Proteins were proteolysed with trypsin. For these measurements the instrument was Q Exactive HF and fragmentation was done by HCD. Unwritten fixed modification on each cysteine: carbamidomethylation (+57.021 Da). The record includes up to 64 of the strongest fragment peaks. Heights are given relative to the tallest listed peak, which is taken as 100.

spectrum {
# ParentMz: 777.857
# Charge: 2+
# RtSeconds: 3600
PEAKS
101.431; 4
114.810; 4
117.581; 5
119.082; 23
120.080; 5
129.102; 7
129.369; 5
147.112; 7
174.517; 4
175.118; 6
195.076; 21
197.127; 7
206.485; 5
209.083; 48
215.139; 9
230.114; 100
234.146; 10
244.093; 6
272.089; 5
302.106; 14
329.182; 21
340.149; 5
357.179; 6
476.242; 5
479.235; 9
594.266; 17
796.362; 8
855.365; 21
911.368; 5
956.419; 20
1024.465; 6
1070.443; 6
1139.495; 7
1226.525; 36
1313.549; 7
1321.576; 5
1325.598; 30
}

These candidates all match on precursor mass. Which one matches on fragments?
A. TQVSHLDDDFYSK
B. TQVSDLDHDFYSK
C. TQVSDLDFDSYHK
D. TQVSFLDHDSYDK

TQVSDLDHDFYSK, labeled B.

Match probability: 0.99
Annotation: 230.114 -> b(2) | 1226.525 -> y(10) | 1325.598 -> y(11) | 329.182 -> b(3) | 234.146 -> y(2) | 796.362 -> y(6) | 129.102 -> y(1)-H2O | 1139.495 -> y(9) | 147.112 -> y(1) | 1024.465 -> y(8) | 1321.576 -> b(11) | 120.080 -> immonium F